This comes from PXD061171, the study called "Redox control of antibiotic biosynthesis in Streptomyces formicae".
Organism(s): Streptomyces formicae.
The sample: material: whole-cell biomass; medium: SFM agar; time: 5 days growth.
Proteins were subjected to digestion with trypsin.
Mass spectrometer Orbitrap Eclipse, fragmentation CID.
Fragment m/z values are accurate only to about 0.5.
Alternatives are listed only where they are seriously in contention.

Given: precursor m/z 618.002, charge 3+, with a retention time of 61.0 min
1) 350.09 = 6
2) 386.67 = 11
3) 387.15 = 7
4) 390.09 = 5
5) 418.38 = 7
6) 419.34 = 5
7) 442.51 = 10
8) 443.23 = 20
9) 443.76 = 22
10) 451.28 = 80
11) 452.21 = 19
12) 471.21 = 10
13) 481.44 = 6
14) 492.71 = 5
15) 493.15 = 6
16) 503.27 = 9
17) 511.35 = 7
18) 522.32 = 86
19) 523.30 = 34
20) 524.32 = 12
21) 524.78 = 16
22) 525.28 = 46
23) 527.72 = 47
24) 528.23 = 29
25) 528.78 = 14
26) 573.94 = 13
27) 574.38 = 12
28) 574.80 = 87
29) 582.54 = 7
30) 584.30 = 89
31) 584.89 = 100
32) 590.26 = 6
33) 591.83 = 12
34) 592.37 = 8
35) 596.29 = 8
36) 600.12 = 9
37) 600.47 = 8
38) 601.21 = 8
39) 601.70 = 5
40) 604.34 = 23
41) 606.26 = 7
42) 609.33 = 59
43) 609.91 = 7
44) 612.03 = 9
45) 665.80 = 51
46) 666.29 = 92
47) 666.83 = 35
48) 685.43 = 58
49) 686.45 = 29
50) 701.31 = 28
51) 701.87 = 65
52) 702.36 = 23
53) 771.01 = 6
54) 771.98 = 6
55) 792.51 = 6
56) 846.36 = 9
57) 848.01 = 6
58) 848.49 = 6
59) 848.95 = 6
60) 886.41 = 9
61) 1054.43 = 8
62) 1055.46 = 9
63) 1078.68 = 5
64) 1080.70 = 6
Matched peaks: 451.28 -> y_1 +K(+304.21), 522.32 -> y_2 +A, 685.43 -> y_3 +Y, 418.38 -> b_1 +(+304.21)-L, 1054.43 -> b_8, 527.72 -> b_8^2, 584.30 -> b_9^2 +L, 666.29 -> b_10^2 +Y, 701.31 -> b_11^2 +A, 612.03 -> precursor-H2O^3, 452.21 -> y_1 isotope, 523.30 -> y_2 isotope, 686.45 -> y_3 isotope
Putative peptide: (+304.21)-LSM(+15.99)GC(+57.02)GGALYAK(+304.21)
Probability: 99%
Elemental formula: C68[13C]14H136N16[15N]4O23S2; Matched intensity: 40%; Backbone bonds with an ion: 5 of 11; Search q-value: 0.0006; Protein: Trypsin-like protease (KY5_1984c, A0A291Q5W9); Location: 72-83; Organism: Streptomyces formicae; Neutral mass: 1850.984 Da; Residues whose order the peaks leave open: S2-A8